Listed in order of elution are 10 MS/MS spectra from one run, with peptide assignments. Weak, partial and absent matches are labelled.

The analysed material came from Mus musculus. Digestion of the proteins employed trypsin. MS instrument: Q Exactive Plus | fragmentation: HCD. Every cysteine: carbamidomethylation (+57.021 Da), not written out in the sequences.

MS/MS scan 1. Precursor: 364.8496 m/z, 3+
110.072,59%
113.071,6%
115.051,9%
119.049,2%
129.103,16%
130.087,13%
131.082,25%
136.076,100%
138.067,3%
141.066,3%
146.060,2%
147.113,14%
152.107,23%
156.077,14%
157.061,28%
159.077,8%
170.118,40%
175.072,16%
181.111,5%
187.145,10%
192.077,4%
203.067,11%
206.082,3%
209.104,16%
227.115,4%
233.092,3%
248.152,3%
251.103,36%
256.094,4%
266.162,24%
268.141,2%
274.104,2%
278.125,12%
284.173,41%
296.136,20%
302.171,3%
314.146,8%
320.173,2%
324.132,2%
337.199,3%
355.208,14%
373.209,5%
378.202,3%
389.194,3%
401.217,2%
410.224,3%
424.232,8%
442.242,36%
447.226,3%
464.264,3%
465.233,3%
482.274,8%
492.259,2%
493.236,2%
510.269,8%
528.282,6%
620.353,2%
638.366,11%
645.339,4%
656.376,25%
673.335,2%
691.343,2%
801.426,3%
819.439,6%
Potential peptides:
#1 ASDYK(+86.04)SAHK - 0.90
Chemical formula: C47H73N13O17 | Explained intensity: 69%
Matched peaks:
| m/z | ion |
|---|---|
| 110.072 | immonium H |
| 129.103 | y1-H2O |
| 130.087 | y1-NH3 |
| 131.082 | a2 |
| 136.076 | immonium Y |
| 141.066 | b2-H2O |
| 147.113 | y1 |
| 159.077 | b2 |
| 175.072 | internal SD-CO |
| 181.111 | internal AH-CO |
| 203.067 | internal SD |
| 209.104 | internal AH |
| 256.094 | b3-H2O |
| 266.162 | y2-H2O |
| 274.104 | b3 |
| 278.125 | internal SAH-H2O |
| 284.173 | y2 |
| 296.136 | internal SAH |
| 302.171 | internal K(+86.04)S |
| 337.199 | y3-H2O |
| 355.208 | y3 |
| 373.209 | internal K(+86.04)SA |
| 378.202 | internal YK(+86.04) |
| 401.217 | y6-H2O++ |
| 410.224 | y6++ |
| 424.232 | y4-H2O |
| 442.242 | y4 |
| 447.226 | internal YK(+86.04)S-H2O |
| 465.233 | internal YK(+86.04)S |
| 510.269 | internal K(+86.04)SAH |
| 638.366 | y5-H2O |
| 656.376 | y5 |
| 801.426 | y6-H2O |
| 819.439 | y6 |

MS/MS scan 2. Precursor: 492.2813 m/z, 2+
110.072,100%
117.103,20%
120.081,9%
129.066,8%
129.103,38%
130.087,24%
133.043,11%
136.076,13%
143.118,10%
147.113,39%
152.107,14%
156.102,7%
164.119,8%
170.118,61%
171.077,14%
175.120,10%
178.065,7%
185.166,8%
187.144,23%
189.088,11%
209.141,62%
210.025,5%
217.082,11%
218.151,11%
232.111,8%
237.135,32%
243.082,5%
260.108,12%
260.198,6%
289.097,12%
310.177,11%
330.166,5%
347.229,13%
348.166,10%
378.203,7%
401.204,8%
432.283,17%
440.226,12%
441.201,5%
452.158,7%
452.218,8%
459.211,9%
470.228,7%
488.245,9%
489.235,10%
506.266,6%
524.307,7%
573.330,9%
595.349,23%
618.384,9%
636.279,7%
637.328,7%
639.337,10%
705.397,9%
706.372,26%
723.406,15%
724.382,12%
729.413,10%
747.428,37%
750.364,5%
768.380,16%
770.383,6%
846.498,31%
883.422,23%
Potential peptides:
#1 HVEGK(+86.04)SLK - 0.90
Chemical formula: C43H74N12O14 | Explained intensity: 42%
Matched peaks:
| m/z | ion |
|---|---|
| 110.072 | immonium H |
| 129.103 | y1-H2O |
| 130.087 | y1-NH3 |
| 147.113 | y1 |
| 209.141 | a2 |
| 237.135 | b2 |
| 260.198 | y2 |
| 347.229 | y3 |
| 348.166 | b3-H2O |
| 401.204 | internal EGK(+86.04) |
| 618.384 | y5 |
| 637.328 | b5 |
| 729.413 | y6-H2O |
| 747.428 | y6 |
| 846.498 | y7 |

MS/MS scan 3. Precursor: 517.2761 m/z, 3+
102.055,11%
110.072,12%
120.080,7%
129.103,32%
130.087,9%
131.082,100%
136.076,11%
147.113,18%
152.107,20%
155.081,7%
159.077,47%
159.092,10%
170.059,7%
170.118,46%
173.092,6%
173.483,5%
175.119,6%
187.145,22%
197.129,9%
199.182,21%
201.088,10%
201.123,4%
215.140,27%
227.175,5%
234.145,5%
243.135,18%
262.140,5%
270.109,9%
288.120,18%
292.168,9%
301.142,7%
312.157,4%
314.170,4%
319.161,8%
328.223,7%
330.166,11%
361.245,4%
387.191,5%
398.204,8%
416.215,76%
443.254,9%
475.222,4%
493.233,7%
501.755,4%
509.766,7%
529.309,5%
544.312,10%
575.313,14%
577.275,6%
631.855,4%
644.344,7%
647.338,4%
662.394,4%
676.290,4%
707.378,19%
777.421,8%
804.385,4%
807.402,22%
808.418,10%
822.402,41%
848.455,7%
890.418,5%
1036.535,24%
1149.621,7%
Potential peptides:
#1 SAELLK(+86.04)DYKPGDK - 0.90
Chemical formula: C69H112N16O24 | Explained intensity: 71%
Matched peaks:
| m/z | ion |
|---|---|
| 102.055 | immonium E |
| 129.103 | y1-H2O |
| 130.087 | y1-NH3 |
| 131.082 | a2 |
| 136.076 | immonium Y |
| 147.113 | y1 |
| 155.081 | internal PG |
| 159.077 | b2 |
| 173.092 | internal AE-CO |
| 199.182 | internal LL-CO |
| 201.088 | internal AE |
| 215.140 | internal EL-CO |
| 227.175 | internal LL |
| 243.135 | internal EL |
| 262.140 | y2 |
| 270.109 | b3-H2O |
| 288.120 | b3 |
| 292.168 | internal YK |
| 314.170 | internal AEL |
| 319.161 | y3 |
| 328.223 | internal LK(+86.04) |
| 330.166 | internal K(+86.04)D |
| 398.204 | y4-H2O |
| 416.215 | y4 |
| 443.254 | internal LK(+86.04)D |
| 493.233 | internal K(+86.04)DY |
| 509.766 | y8-H2O++ |
| 544.312 | y5 |
| 575.313 | y9++ |
| 631.855 | y10++ |
| 707.378 | y6 |
| 804.385 | y7-H2O |
| 822.402 | y7 |
| 1036.535 | y8 |
| 1149.621 | y9 |

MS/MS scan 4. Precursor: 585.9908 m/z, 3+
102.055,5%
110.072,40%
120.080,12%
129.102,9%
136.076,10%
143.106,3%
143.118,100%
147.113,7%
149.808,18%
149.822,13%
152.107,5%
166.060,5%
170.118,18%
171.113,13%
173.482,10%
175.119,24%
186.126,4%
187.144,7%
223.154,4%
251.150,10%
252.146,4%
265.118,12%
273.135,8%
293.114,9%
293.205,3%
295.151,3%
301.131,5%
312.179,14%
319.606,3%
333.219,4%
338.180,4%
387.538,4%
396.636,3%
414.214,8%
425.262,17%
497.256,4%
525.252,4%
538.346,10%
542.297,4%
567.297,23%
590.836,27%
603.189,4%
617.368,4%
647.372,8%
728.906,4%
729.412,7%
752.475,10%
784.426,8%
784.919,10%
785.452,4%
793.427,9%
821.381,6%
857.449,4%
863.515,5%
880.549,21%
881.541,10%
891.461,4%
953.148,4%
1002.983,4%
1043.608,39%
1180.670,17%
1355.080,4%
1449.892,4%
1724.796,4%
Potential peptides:
#1 GIEYLHYQK(+86.04)IIHR - 0.90
Chemical formula: C82H126N22O21 | Explained intensity: 67%
Matched peaks:
| m/z | ion |
|---|---|
| 102.055 | immonium E |
| 110.072 | immonium H |
| 136.076 | immonium Y |
| 143.118 | a2 |
| 171.113 | b2 |
| 175.119 | y1 |
| 223.154 | internal LH-CO |
| 251.150 | internal LH |
| 265.118 | internal EY-CO |
| 273.135 | internal HY-CO |
| 293.114 | internal EY |
| 295.151 | y2-NH3 |
| 301.131 | internal HY |
| 312.179 | y2 |
| 414.214 | internal YLH |
| 425.262 | y3 |
| 538.346 | y4 |
| 590.836 | y8++ |
| 647.372 | y9++ |
| 728.906 | y10++ |
| 729.412 | y10++ isotope |
| 752.475 | y5 |
| 784.426 | y11-H2O++ |
| 784.919 | y11-NH3++ |
| 793.427 | y11++ |
| 863.515 | y6-NH3 |
| 880.549 | y6 |
| 1043.608 | y7 |
| 1180.670 | y8 |

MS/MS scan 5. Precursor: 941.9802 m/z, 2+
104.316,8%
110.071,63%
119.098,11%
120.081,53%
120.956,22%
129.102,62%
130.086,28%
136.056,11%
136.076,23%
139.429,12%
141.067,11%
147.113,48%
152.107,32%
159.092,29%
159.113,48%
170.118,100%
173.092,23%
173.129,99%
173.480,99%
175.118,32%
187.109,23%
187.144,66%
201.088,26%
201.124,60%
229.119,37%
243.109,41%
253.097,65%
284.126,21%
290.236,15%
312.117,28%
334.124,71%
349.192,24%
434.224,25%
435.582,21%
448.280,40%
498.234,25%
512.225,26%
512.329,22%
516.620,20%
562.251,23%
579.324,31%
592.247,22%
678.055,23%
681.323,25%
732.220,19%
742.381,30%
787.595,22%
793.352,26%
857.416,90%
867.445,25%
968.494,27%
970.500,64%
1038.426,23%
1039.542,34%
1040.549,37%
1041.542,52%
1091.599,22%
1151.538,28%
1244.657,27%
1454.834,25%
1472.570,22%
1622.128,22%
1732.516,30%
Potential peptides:
#1 TVEEAAQLALDYMK(+86.04)SK - 0.60
#2 TVEEAAQLALDYMKSK(+86.04) - 0.30
Matched peaks (best match):
| m/z | ion |
|---|---|
| 129.102 | y1-H2O |
| 130.086 | y1-NH3 |
| 136.076 | immonium Y |
| 147.113 | y1 |
| 173.129 | a2 |
| 201.124 | b2 |
| 448.280 | y3 |
| 579.324 | y4 |
| 742.381 | y5 |
| 857.416 | y6 |
| 970.500 | y7 |
| 1041.542 | y8 |

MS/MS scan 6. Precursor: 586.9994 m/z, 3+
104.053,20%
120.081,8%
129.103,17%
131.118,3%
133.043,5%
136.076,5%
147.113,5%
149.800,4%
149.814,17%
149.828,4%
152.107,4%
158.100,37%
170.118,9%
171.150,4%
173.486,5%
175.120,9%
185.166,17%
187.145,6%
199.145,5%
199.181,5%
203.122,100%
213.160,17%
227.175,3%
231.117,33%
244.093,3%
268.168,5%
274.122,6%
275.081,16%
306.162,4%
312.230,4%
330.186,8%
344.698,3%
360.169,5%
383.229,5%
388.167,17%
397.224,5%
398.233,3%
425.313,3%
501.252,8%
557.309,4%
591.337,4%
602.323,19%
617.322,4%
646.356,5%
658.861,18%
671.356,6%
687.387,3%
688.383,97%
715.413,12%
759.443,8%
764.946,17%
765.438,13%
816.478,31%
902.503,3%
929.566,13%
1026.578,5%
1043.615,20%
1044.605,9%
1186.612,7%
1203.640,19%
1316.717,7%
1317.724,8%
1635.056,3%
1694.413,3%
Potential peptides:
#1 MVVLLCNLKPAK(+86.04)MR - 0.85
Chemical formula: C77H139N21O19S3 | Explained intensity: 74%
Matched peaks:
| m/z | ion |
|---|---|
| 104.053 | immonium M |
| 133.043 | immonium C(cam) |
| 171.150 | internal VV-CO |
| 175.120 | y1 |
| 185.166 | internal VL-CO |
| 199.145 | internal VV |
| 199.181 | internal LL-CO |
| 203.122 | a2 |
| 213.160 | internal VL |
| 227.175 | internal LL |
| 231.117 | b2 |
| 274.122 | internal LC |
| 275.081 | internal CN |
| 306.162 | y2 |
| 312.230 | internal VVL |
| 330.186 | b3 |
| 344.698 | y5++ |
| 383.229 | internal PAK(+86.04) |
| 388.167 | internal LCN |
| 425.313 | internal VVLL |
| 501.252 | internal LLCN |
| 591.337 | y4 |
| 602.323 | y9++ |
| 658.861 | y10++ |
| 671.356 | y5-NH3 |
| 688.383 | y5 |
| 715.413 | y11++ |
| 764.946 | y12++ |
| 816.478 | y6 |
| 929.566 | y7 |
| 1026.578 | y8-NH3 |
| 1043.615 | y8 |
| 1186.612 | y9-NH3 |
| 1203.640 | y9 |
| 1316.717 | y10 |
| 1317.724 | y10 isotope |

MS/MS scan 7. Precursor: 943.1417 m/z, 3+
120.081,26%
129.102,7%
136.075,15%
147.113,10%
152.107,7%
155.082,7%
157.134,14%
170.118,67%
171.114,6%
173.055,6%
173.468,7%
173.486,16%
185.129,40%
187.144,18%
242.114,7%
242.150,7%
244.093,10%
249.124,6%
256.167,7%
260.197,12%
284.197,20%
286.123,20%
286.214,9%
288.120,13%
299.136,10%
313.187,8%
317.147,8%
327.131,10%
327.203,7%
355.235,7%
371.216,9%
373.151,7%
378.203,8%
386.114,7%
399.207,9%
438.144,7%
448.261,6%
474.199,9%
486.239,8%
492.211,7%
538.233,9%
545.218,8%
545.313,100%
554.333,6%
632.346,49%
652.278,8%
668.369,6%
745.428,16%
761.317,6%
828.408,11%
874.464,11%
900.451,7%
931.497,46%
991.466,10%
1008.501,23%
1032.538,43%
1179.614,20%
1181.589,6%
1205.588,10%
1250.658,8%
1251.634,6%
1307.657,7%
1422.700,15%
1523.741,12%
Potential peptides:
#1 IAVAAQNCYK(+86.04)VTN(+0.98)GAFTGEISPGMIK - 0.90
Chemical formula: C124H199N31O40S2 | Explained intensity: 72%
Matched peaks:
| m/z | ion |
|---|---|
| 120.081 | immonium F |
| 129.102 | y1-H2O |
| 136.075 | immonium Y |
| 147.113 | y1 |
| 155.082 | internal PG |
| 157.134 | a2 |
| 171.114 | internal AV |
| 173.055 | internal N(+0.98)G |
| 185.129 | b2 |
| 242.114 | internal SPG |
| 242.150 | internal AVA |
| 244.093 | internal N(+0.98)GA |
| 249.124 | internal FT |
| 260.197 | y2 |
| 284.197 | b3 |
| 286.123 | internal PGM |
| 288.120 | internal TGE |
| 313.187 | internal AVAA |
| 355.235 | b4 |
| 378.203 | internal YK(+86.04) |
| 399.207 | internal PGMI |
| 438.144 | internal NCY |
| 448.261 | y4 |
| 538.233 | internal CYK(+86.04) |
| 545.313 | y5 |
| 554.333 | b6 |
| 632.346 | y6 |
| 652.278 | internal NCYK(+86.04) |
| 668.369 | b7 |
| 745.428 | y7 |
| 828.408 | b8 |
| 874.464 | y8 |
| 931.497 | y9 |
| 991.466 | b9 |
| 1032.538 | y10 |
| 1179.614 | y11 |
| 1181.589 | b22-H2O++ |
| 1205.588 | b10 |
| 1250.658 | y12 |
| 1307.657 | y13 |
| 1422.700 | y14 |
| 1523.741 | y15 |

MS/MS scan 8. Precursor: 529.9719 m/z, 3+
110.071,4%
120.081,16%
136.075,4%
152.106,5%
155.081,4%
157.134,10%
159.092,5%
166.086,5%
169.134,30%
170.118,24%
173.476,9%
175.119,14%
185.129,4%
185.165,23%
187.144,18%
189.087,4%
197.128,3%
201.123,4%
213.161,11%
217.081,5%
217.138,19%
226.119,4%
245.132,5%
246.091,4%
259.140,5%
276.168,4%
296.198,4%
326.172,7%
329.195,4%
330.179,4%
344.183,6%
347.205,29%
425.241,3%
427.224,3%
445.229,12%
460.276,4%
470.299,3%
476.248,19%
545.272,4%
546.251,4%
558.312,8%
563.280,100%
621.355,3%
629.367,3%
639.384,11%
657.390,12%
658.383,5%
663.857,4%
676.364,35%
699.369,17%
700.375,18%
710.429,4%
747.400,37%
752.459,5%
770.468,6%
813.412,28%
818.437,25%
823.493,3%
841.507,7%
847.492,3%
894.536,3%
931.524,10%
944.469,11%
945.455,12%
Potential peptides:
#1 VLTEK(+86.04)LAAISEATR - 0.90
Chemical formula: C69H122N18O24 | Explained intensity: 61%
Matched peaks:
| m/z | ion |
|---|---|
| 157.134 | internal LA-CO |
| 175.119 | y1 |
| 185.129 | internal LA |
| 185.165 | a2 |
| 189.087 | internal SE-CO |
| 201.123 | internal IS |
| 213.161 | b2 |
| 217.081 | internal SE |
| 259.140 | y2-NH3 |
| 276.168 | y2 |
| 296.198 | b3-H2O |
| 326.172 | internal EK(+86.04)-H2O |
| 329.195 | b5++ |
| 330.179 | y3-NH3 |
| 344.183 | internal EK(+86.04) |
| 347.205 | y3 |
| 425.241 | b4-H2O |
| 445.229 | internal TEK(+86.04) |
| 470.299 | internal K(+86.04)LAA |
| 476.248 | y4 |
| 545.272 | y5-H2O |
| 546.251 | y5-NH3 |
| 558.312 | internal LTEK(+86.04) |
| 563.280 | y5 |
| 621.355 | b11++ |
| 657.390 | b5 |
| 676.364 | y6 |
| 747.400 | y7 |
| 752.459 | b6-H2O |
| 770.468 | b6 |
| 818.437 | y8 |
| 823.493 | b7-H2O |
| 841.507 | b7 |
| 894.536 | b8-H2O |
| 931.524 | y9 |

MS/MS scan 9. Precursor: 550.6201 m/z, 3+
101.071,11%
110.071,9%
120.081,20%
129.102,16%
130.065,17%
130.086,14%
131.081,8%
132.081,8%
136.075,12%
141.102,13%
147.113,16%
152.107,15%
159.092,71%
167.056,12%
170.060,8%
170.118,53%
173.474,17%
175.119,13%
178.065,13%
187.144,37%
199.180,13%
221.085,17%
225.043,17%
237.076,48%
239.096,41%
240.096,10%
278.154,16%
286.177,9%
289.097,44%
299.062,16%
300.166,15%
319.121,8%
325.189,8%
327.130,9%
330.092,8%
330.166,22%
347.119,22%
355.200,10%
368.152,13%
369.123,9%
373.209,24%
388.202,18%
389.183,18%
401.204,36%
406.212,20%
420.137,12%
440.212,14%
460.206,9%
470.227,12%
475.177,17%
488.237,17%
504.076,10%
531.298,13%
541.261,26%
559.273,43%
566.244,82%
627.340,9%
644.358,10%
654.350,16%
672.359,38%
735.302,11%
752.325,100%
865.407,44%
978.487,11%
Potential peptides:
#1 SAK(+86.04)DALLLWCQMK - 0.90
Chemical formula: C73H120N18O21S2 | Explained intensity: 62%
Matched peaks:
| m/z | ion |
|---|---|
| 101.071 | immonium Q |
| 129.102 | y1-H2O |
| 130.086 | y1-NH3 |
| 131.081 | a2 |
| 147.113 | y1 |
| 159.092 | immonium W |
| 278.154 | y2 |
| 286.177 | internal AK(+86.04) |
| 289.097 | internal CQ |
| 319.121 | internal WC-CO |
| 330.166 | internal K(+86.04)D |
| 347.119 | internal WC |
| 355.200 | b3-H2O |
| 368.152 | y5-NH3++ |
| 373.209 | b3 |
| 388.202 | y3-H2O |
| 389.183 | y3-NH3 |
| 401.204 | internal AK(+86.04)D |
| 406.212 | y3 |
| 420.137 | internal CQM |
| 470.227 | b4-H2O |
| 475.177 | internal WCQ |
| 488.237 | b4 |
| 541.261 | b5-H2O |
| 559.273 | b5 |
| 566.244 | y4 |
| 644.358 | a6 |
| 654.350 | b6-H2O |
| 672.359 | b6 |
| 735.302 | y5-NH3 |
| 752.325 | y5 |
| 865.407 | y6 |
| 978.487 | y7 |

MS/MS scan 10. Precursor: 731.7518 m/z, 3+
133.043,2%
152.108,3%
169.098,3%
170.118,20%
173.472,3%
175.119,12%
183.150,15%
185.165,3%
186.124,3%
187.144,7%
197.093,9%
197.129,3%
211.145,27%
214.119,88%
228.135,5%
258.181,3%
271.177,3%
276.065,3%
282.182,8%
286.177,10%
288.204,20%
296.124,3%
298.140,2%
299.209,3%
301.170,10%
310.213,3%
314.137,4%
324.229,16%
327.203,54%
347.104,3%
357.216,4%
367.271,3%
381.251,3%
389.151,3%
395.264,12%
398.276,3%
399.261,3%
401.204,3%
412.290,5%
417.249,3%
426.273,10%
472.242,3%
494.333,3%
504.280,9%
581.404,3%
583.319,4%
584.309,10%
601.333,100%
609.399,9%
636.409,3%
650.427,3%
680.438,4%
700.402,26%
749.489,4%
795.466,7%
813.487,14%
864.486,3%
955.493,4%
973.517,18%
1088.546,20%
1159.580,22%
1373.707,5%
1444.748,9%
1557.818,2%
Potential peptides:
#1 VNIVPLIAK(+86.04)ADCLVPSEIR - 0.90
Chemical formula: C98H169N25O29S | Explained intensity: 88%
Matched peaks:
| m/z | ion |
|---|---|
| 133.043 | immonium C(cam) |
| 175.119 | y1 |
| 183.150 | internal PL-CO |
| 186.124 | a2 |
| 197.093 | b2-NH3 |
| 197.129 | internal VP |
| 211.145 | internal PL |
| 214.119 | b2 |
| 228.135 | internal NI |
| 258.181 | internal AK(+86.04)-CO |
| 271.177 | y2-NH3 |
| 276.065 | internal DC |
| 286.177 | internal AK(+86.04) |
| 288.204 | y2 |
| 296.124 | internal PSE-H2O |
| 299.209 | a3 |
| 301.170 | y5++ |
| 310.213 | internal IVP |
| 314.137 | internal PSE |
| 324.229 | internal PLI |
| 327.203 | b3 |
| 347.104 | internal ADC |
| 357.216 | internal AK(+86.04)A |
| 389.151 | internal DCL |
| 395.264 | internal PLIA |
| 398.276 | a4 |
| 399.261 | internal IAK(+86.04) |
| 401.204 | internal K(+86.04)AD |
| 417.249 | y3 |
| 426.273 | b4 |
| 472.242 | internal AK(+86.04)AD |
| 504.280 | y4 |
| 583.319 | y5-H2O |
| 584.309 | y5-NH3 |
| 601.333 | y5 |
| 609.399 | internal PLIAK(+86.04) |
| 636.409 | b6 |
| 680.438 | internal PLIAK(+86.04)A |
| 700.402 | y6 |
| 749.489 | b7 |
| 813.487 | y7 |
| 973.517 | y8 |
| 1088.546 | y9 |
| 1159.580 | y10 |
| 1373.707 | y11 |
| 1444.748 | y12 |